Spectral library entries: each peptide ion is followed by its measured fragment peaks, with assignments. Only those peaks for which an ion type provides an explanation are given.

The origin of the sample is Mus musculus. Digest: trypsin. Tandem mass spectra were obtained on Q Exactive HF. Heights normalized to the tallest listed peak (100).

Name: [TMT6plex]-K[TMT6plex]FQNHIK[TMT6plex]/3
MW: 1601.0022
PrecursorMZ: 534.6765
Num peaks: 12
101.07 7 immonium Q
110.07 48 immonium H
230.17 100 cleaved tag
294.22 6 b1^2
376.28 53 y1
431.78 6 b3^2
488.80 9 b4^2
489.36 17 y2
557.34 9 b5^2
587.43 7 b1
626.42 5 y3
976.60 8 b4
Confidence in the match: 99%

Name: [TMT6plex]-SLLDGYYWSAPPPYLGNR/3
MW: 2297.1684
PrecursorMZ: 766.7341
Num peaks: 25
136.08 100 immonium Y
159.09 79 immonium W
175.12 17 y1
230.17 85 cleaved tag
233.13 10 PY-28 internal
261.12 11 PY internal
317.20 16 b1
360.20 10 y6^2
408.72 25 y7^2
430.29 24 b2
459.27 11 y4
543.37 17 b3
622.33 11 y5
658.40 53 b4
715.42 65 b5
719.38 35 y6
799.41 15 y7-17
816.44 26 y7
850.49 45 a6
878.48 60 b6
896.47 12 y8-17
913.49 65 y8
1013.55 12 a7
1041.55 23 b7
1071.56 13 y10
Confidence in the match: 99%

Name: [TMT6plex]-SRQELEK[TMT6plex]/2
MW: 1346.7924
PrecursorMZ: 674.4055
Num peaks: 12
230.17 100 cleaved tag
376.28 25 y1
473.30 11 b2
505.32 6 y2
665.40 7 prec-18^2
665.89 49 prec-17^2
713.38 13 b4-17
730.40 10 b4
826.46 7 b5-17
875.51 5 y5
955.51 8 b6-17
972.53 12 b6
Confidence in the match: 99%

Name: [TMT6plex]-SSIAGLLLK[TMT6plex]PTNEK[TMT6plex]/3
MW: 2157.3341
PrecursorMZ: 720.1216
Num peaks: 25
230.17 100 cleaved tag
242.15 3 IAG internal
289.21 7 a1
317.20 11 b1
376.24 5 a2
376.28 20 y1
386.22 3 b2-18
404.23 21 b2
489.32 12 a3
505.32 6 y2
517.32 17 b3
587.86 7 y6^2
588.36 16 b4
619.36 9 y3
644.41 3 y7^2
645.38 31 b5
671.45 16 b9^2
730.47 10 a6
758.46 30 b6
799.45 5 y5-18
800.44 4 y5-17
817.46 63 y5
871.55 25 b7
984.63 13 b8
1174.72 5 y6
Confidence in the match: 99%